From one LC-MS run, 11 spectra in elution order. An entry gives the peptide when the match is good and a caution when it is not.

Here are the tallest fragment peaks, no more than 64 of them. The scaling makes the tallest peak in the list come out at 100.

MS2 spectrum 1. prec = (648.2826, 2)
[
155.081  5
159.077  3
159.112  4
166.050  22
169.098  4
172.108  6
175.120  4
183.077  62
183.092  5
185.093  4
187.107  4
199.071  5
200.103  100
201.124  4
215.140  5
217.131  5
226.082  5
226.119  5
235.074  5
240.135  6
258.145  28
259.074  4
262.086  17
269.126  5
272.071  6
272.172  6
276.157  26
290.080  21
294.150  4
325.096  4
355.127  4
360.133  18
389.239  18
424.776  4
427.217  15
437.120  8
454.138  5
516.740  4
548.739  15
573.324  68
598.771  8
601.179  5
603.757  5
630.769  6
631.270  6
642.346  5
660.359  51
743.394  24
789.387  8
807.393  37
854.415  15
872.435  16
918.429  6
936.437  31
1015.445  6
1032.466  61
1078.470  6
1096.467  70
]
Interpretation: AQC(+57.02)EM(+15.99)SP(+15.99)ALEK
Assignment confidence: fair
Alternatives: -
Neutral mass: 1294.551 Da
Ions assigned: 172.108 is a2 | 183.077 is b2-NH3 | 185.093 is P(+15.99)A internal | 200.103 is b2 | 235.074 is M(+15.99)S internal | 258.145 is y2-H2O | 262.086 is C(+57.02)E-CO internal | 272.071 is C(+57.02)E-H2O internal | 276.157 is y2 | 290.080 is C(+57.02)E internal | 360.133 is b3 | 389.239 is y3 | 427.217 is P(+15.99)ALE internal | 437.120 is C(+57.02)EM(+15.99) internal | 516.740 is y9-CH4SO++ | 548.739 is y9++ | 573.324 is y5 | 603.757 is y10-H2O++ | 642.346 is y6-H2O | 660.359 is y6 | 743.394 is y7-CH4SO | 789.387 is y7-H2O | 807.393 is y7 | 872.435 is y8-CH4SO | 918.429 is y8-H2O | 936.437 is y8 | 1032.466 is y9-CH4SO | 1078.470 is y9-H2O | 1096.467 is y9

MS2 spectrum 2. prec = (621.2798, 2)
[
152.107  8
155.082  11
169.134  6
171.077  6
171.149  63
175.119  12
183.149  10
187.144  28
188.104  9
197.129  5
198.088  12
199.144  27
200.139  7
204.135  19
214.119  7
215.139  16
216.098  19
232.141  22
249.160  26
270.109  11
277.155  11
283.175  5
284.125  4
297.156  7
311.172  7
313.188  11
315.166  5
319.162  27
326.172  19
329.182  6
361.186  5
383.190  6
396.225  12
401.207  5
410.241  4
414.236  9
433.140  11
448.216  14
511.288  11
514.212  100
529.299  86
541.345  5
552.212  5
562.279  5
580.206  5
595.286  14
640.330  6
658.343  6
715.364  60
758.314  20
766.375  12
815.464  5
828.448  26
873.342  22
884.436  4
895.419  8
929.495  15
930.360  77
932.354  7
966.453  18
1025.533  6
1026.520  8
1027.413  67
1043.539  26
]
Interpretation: LTPGDM(+31.99)FSEGR
Assignment confidence: good
Alternatives: -
Molecular formula: C51H80N14O20S
Matched intensity: 38%
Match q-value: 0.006
Neutral mass: 1240.545 Da
Order taken from the database: L1-T2
Ions assigned: 175.119 is y1 | 187.144 is a2 | 197.129 is b2-H2O | 215.139 is b2 | 232.141 is y2 | 270.109 is PGD internal | 361.186 is y3 | 433.140 is PGDM(+31.99) internal | 448.216 is y4 | 514.212 is y9++ | 580.206 is PGDM(+31.99)F internal | 595.286 is y5 | 758.314 is y6 | 873.342 is y7 | 930.360 is y8 | 1027.413 is y9

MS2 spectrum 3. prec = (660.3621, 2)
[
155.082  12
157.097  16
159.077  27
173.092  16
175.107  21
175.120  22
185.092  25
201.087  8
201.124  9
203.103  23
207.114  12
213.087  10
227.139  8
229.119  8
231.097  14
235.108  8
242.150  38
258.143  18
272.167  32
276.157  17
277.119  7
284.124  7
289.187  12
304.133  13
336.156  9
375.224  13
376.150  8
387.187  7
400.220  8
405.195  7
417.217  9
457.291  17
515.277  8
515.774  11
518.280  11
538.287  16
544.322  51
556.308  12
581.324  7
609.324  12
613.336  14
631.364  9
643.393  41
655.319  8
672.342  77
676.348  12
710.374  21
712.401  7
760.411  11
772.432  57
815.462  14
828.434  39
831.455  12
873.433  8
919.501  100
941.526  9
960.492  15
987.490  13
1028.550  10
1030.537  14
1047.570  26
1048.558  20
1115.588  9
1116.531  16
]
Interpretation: SALQFEVSGKPR selected as M+1
Assignment confidence: firm
Alternatives: -
Molecular formula: C58H95N17O18
Matched intensity: 31%
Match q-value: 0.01
Neutral mass: 1318.710 Da (M+1 peak)
Order taken from the database: S1-A2, G9-P11
Ions assigned: 159.077 is b2 | 175.120 is y1 | 400.220 is b4 | 457.291 is y4 | 515.277 is b10-H2O++ | 544.322 is y5 | 643.393 is y6 | 772.432 is y7 | 919.501 is y8 | 1047.570 is y9

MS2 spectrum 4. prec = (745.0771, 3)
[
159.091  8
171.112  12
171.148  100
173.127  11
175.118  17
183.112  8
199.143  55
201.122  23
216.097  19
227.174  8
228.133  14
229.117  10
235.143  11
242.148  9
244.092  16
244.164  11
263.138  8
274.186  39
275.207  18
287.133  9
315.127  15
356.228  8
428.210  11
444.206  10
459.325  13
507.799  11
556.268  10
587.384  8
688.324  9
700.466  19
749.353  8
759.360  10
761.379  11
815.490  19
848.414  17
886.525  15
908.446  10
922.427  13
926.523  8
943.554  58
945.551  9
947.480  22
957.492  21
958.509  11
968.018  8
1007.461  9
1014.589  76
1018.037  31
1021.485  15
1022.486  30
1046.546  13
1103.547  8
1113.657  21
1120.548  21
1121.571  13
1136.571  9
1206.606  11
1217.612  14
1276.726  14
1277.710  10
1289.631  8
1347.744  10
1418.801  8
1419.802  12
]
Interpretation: none found
Neutral mass: 2232.209 Da

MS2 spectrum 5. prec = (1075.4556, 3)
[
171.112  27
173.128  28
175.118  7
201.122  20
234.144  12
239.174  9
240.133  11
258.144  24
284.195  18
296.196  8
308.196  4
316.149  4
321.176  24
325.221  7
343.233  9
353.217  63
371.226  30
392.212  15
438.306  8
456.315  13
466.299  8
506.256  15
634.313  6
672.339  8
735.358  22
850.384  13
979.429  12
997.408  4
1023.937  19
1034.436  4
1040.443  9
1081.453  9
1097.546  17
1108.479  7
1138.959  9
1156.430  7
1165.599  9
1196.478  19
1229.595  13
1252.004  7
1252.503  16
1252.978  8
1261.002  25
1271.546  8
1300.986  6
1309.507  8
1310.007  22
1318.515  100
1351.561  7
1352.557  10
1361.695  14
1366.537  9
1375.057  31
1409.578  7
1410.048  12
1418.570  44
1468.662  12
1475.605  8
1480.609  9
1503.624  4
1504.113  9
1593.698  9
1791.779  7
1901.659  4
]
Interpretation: LGLSIDEDENVEEDGDM(+15.99)PELEEDAAEESK selected as M+1
Assignment confidence: tentative
Alternatives: LGLSIDEDENVEEDGDMP(+15.99)ELEEDAAEESK selected as M+1 - speculative; LGLSIDEDEN(+0.98)VEEDGDM(+15.99)PELEEDAAEESK - speculative
Neutral mass: 3223.345 Da (M+1 peak)
Ions assigned for the leading candidate: 171.112 is b2 | 234.144 is y2 | 240.133 is GLS-H2O internal | 258.144 is GLS internal | 284.195 is b3 | 316.149 is SID internal | 343.233 is a4 | 353.217 is b4-H2O | 371.226 is b4 | 466.299 is b5-H2O | 1475.605 is y13-H2O

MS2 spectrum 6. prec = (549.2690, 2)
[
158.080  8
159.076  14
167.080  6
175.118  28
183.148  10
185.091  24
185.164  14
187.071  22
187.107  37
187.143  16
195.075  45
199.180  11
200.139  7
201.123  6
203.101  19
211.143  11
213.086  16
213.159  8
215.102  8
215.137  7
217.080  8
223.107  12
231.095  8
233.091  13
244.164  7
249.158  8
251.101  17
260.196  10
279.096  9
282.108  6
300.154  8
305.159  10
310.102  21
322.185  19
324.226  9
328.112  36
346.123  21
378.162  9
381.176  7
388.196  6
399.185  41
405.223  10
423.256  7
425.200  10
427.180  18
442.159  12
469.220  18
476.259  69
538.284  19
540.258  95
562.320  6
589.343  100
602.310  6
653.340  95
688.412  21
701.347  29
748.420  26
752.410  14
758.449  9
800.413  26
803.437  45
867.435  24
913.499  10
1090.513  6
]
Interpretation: not identified
Neutral mass: 1096.523 Da

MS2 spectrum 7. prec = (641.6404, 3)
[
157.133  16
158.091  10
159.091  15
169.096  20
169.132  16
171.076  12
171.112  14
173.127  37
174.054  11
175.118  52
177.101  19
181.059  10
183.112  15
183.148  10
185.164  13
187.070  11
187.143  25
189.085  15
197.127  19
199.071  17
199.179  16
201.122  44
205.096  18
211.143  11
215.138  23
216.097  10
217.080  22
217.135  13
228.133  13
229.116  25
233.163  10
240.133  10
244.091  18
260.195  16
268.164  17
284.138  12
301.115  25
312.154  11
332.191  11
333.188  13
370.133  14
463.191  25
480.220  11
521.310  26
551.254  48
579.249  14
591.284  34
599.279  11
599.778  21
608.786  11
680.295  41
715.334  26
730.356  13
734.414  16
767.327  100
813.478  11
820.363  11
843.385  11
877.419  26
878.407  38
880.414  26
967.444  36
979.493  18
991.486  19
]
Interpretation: VENSLNEGLSLSEAW(+31.99)SR
Assignment confidence: good
Alternatives: -
Molecular formula: C80H127N23O32
Matched intensity: 36%
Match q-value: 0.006
Neutral mass: 1921.899 Da
Order taken from the database: V1-E2, N3-G8, W15-S16
Ions assigned: 158.091 is y1-NH3 | 159.091 is imm(W) | 175.118 is y1 | 201.122 is a2 | 229.116 is b2 | 301.115 is NEG internal | 463.191 is y3-NH3 | 480.220 is y3 | 551.254 is y4 | 680.295 is y5 | 767.327 is y6 | 843.385 is b8 | 880.414 is y7 | 967.444 is y8

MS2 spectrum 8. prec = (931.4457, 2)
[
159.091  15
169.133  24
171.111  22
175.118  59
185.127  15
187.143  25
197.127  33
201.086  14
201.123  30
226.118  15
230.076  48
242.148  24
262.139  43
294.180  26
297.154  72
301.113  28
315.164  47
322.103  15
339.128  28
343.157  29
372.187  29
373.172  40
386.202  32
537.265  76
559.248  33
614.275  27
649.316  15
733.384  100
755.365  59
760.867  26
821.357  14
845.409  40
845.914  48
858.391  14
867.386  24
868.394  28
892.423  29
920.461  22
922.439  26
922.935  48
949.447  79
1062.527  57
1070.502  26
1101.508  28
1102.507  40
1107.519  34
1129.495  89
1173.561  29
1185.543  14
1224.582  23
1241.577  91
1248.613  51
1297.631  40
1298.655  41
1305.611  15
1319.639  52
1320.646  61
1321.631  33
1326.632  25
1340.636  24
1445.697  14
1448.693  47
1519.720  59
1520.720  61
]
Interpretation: none found
Neutral mass: 1860.877 Da

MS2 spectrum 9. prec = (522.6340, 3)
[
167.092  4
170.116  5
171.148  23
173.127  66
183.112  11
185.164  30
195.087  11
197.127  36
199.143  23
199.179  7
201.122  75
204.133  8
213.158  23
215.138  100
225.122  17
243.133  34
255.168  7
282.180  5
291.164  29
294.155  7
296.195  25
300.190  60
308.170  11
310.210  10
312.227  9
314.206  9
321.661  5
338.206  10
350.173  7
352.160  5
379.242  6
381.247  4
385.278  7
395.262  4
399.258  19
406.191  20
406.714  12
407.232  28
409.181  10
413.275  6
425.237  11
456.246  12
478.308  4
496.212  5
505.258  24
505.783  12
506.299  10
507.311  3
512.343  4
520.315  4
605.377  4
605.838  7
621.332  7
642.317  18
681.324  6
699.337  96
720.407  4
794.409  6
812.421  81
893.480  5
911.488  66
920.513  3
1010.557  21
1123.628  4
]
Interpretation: no peptide assigned
Neutral mass: 1564.880 Da

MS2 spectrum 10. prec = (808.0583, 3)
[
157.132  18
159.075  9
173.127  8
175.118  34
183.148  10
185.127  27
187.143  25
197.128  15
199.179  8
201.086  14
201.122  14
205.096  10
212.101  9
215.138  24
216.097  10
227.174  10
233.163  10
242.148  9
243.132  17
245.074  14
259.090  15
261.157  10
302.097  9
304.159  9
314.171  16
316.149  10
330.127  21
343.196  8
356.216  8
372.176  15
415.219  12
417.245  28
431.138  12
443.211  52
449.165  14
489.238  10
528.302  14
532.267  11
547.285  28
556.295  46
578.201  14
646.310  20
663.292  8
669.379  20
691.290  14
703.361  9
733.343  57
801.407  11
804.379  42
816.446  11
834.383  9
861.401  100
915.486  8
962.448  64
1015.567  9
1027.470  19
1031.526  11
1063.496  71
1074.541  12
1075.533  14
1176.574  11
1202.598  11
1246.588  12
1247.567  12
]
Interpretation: unidentified
Neutral mass: 2421.153 Da

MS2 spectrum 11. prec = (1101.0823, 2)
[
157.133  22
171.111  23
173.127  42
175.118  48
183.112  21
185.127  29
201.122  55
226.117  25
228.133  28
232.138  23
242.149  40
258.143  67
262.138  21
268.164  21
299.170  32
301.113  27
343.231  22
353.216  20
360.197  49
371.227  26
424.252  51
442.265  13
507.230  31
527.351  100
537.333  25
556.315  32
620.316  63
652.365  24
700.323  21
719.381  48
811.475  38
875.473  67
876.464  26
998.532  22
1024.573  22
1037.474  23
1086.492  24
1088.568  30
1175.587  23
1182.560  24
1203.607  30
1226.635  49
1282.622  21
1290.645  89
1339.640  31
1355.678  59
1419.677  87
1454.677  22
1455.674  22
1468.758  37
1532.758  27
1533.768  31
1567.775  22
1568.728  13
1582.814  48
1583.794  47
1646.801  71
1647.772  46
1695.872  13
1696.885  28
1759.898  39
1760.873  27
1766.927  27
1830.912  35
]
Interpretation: LVASALNLQ(+0.98)SNKIM(+15.99)C(+57.02)HTKR
Assignment confidence: fair
Alternatives: LVASALNLQ(+0.98)SNKIMC(+57.02)H(+15.99)TKR - speculative
Too few site-determining ions to place the modification firmly.
Neutral mass: 2200.150 Da
Ions assigned for the leading candidate: 175.118 is y1 | 258.143 is VAS internal | 299.170 is ALN internal | 343.231 is a4 | 353.216 is b4-H2O | 371.227 is b4 | 424.252 is b5-H2O | 442.265 is b5 | 537.333 is b6-H2O | 652.365 is b7-NH3 | 998.532 is b10 | 1203.607 is y9 | 1226.635 is y10-CH4SO | 1290.645 is y10 | 1355.678 is y11-CH4SO | 1419.677 is y11 | 1468.758 is y12-CH4SO | 1532.758 is y12 | 1533.768 is y12 isotope | 1646.801 is y13 | 1759.898 is y14 | 1766.927 is y15-CH4SO | 1830.912 is y15

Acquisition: The proteins had been digested by trypsin. Analysis was carried out on Q Exactive.